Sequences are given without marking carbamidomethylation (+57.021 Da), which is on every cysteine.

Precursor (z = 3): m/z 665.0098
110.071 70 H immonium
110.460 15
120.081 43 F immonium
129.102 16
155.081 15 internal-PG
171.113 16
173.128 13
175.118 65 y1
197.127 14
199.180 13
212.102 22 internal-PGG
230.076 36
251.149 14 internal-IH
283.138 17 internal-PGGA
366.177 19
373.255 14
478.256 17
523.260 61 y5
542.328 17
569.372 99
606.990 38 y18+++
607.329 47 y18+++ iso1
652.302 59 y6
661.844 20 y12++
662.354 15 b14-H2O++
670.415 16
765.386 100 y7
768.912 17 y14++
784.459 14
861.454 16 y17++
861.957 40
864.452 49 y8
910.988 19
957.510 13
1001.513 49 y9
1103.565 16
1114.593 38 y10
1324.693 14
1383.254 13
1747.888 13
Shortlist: {"SSPGGATIHALHVLESGGFR": 0.99}
Mods: none | Calculated mass: 1992.0177 Da | Error: -5.1 ppm | Share of listed intensity explained: 63% | Cleavages seen: 11 of 19 | Protein: Pyrroline-5-carboxylate reductase 1, mitochondrial (PYCR1, P32322) | Organism: Homo sapiens | Neutral mass: 1992.008 Da

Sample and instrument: The sample was taken from Homo sapiens. Ion dissociation was performed by HCD.